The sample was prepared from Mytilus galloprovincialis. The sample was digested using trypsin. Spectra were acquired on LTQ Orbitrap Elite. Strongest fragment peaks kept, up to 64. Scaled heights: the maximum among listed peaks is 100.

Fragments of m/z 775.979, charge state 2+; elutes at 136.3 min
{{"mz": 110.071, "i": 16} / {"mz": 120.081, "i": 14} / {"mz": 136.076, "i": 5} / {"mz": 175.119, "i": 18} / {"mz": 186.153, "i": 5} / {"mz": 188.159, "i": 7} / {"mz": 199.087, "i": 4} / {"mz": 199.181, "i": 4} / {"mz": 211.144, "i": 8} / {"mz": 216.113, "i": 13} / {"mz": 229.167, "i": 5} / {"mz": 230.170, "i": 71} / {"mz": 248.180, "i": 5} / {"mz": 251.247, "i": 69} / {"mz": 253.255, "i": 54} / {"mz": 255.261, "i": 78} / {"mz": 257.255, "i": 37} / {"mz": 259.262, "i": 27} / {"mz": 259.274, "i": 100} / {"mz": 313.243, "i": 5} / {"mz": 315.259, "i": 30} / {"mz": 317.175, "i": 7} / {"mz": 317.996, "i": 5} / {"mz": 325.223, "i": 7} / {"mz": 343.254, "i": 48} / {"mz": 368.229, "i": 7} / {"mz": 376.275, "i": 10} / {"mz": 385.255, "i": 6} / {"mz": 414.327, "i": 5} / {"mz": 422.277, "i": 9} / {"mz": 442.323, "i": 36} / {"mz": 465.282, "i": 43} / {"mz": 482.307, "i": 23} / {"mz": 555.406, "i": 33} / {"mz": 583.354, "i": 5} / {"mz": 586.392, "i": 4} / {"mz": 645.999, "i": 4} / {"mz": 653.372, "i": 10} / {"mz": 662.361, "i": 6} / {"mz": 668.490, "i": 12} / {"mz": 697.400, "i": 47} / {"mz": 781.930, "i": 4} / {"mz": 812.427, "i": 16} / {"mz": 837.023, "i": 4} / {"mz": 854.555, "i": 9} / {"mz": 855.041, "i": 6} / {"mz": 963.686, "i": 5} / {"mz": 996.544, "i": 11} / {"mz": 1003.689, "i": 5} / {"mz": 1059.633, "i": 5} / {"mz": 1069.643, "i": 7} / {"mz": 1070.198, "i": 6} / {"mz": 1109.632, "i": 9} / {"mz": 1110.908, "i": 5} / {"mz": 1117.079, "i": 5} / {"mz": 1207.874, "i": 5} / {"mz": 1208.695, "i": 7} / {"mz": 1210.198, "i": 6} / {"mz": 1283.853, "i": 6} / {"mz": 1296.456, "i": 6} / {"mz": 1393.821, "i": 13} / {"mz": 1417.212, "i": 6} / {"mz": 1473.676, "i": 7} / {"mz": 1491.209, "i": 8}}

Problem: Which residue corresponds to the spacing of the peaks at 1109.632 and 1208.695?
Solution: A residue mass of 99.068, that of valine (V), matches the observed gap of 99.063.

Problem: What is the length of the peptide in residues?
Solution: It contains 12 residues.

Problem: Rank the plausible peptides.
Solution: [TMT6plex]-LVIIAN[Deamidated]NTPPLR - high

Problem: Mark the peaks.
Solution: 230.17: tag ion, 343.25: b1, 697.40: y6, 465.28: y4-NH3, 442.32: b2, 555.41: b3, 315.26: a1, 482.31: y4, 175.12: y1, 812.43: y7, 668.49: b4, 996.54: y9, 1109.63: y10, 854.56: b6, 1208.70: y11, 368.23: y3-NH3, 1069.64: b8, 385.26: y3, 583.35: y5, 414.33: a2

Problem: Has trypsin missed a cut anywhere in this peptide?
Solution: Zero.